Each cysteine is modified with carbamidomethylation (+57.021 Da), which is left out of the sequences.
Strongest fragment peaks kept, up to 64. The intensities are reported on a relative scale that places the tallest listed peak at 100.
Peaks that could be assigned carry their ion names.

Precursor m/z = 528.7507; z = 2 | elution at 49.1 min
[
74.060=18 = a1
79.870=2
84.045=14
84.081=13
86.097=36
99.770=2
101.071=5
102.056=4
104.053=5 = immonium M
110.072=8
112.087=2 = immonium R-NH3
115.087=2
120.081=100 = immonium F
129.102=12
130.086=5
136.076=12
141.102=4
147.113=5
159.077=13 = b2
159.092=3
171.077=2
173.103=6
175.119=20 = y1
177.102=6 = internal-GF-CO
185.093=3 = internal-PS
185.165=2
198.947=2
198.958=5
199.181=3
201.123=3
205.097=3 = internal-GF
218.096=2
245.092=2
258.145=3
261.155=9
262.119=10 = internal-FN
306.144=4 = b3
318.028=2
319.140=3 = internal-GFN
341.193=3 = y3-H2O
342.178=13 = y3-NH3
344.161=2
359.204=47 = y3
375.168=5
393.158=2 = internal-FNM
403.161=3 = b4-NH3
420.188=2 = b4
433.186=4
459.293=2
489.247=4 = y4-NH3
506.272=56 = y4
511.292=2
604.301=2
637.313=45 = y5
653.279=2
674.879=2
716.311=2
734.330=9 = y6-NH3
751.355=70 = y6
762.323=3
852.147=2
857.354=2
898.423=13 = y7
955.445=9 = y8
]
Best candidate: TGFNMFPSR
Estimated confidence: high
Competing matches: nothing close
Modifications: none
Chemical formula: C47H69N13O13S
Precursor mass error: +0.9 ppm
Matched intensity: 70%
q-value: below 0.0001
Measured neutral mass: 1055.487 Da

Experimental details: Sample organism: Schistosoma mansoni. Sample details: material: esophageal fragment; time: adult, 45 days after mouse infection. Digestion of the proteins employed trypsin.